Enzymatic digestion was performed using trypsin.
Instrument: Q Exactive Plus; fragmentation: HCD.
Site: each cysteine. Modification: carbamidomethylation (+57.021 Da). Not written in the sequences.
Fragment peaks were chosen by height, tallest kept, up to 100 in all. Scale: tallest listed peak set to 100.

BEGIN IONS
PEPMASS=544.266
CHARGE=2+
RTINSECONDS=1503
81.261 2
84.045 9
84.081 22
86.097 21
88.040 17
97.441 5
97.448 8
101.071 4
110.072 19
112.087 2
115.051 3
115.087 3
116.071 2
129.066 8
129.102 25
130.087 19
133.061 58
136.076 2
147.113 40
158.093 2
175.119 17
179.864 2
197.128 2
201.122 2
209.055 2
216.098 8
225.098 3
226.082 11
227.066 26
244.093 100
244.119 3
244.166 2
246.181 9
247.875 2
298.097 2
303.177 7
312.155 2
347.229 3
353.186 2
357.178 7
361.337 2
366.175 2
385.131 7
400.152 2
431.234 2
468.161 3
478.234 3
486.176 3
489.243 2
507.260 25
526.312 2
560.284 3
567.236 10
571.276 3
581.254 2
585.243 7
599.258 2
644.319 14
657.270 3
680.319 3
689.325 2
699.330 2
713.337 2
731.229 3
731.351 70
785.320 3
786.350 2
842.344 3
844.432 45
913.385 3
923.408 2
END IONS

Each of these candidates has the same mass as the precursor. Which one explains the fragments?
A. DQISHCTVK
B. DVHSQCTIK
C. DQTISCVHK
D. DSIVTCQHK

DQISHCTVK, labeled A.

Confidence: 99%
Matched peaks: 84.045 = Q-NH3 immonium, 84.081 = K-NH3 immonium, 86.097 = L/I immonium, 88.040 = a_1, 101.071 = Q immonium, 110.072 = H immonium, 129.102 = y_1-H2O, 130.087 = y_1-NH3, 147.113 = y_1, 201.122 = int(IS), 216.098 = a_2, 225.098 = int(SH), 226.082 = b_2-H2O, 227.066 = b_2-NH3, 244.093 = b_2, 246.181 = y_2, 298.097 = int(HC), 347.229 = y_3, 357.178 = b_3, 366.175 = y_6^2, 385.131 = int(SHC), 478.234 = y_8-NH3^2, 486.176 = int(SHCT), 507.260 = y_4, 644.319 = y_5, 713.337 = y_6-H2O, 731.351 = y_6, 842.344 = b_7, 844.432 = y_7, 923.408 = b_8-H2O